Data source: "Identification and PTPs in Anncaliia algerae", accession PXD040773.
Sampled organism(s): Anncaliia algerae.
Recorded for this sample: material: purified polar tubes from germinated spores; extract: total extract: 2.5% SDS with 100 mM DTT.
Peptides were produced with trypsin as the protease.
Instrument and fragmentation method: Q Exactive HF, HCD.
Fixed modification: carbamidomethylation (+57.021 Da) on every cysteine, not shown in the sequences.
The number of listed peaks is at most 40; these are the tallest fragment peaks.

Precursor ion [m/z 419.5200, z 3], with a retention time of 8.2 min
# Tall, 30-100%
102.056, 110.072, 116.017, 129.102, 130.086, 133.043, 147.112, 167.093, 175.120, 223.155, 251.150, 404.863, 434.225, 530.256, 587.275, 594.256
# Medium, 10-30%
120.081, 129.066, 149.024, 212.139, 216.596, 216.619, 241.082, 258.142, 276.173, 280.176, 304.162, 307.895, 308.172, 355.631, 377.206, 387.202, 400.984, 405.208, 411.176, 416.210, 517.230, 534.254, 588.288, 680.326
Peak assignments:
  147.112 y1+
  377.206 y3+
  434.225 y4+
  594.256 y5+
  276.173 b2+
  405.208 b3+
  534.254 b4+
  129.102 y1-H2O+
  130.086 y1-NH3+
  258.142 y2-H2O+
  416.210 y4-H2O+
  387.202 b3-H2O+
  517.230 b4-NH3+
  102.056 imm(E)
  120.081 imm(F)
  133.043 imm(C(cam))
Candidate: KFEEECGTEK - 0.99
Modifications: only the fixed ones
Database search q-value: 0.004
Measured neutral mass: 1255.538 Da
Order not fixed by the main ion series: K1-F2, T8-E9